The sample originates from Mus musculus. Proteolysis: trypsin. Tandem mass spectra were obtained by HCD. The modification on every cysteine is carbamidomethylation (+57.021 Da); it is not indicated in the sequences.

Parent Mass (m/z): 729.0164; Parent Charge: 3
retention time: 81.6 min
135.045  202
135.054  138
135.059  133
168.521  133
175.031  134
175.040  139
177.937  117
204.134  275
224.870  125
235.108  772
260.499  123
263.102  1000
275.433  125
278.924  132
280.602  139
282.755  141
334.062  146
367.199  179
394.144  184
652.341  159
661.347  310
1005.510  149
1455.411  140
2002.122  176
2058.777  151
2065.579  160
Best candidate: DFMIQGGDPTGTGRGGASIYGK
Conf.: tentative
Peak annotations:
| m/z | ion |
|---|---|
| 263.102 | b2 |
| 235.108 | a2 |
| 661.347 | y14++ |
| 204.134 | y2 |
| 394.144 | b3 |
| 367.199 | y3 |
| 652.341 | y14-H2O++ |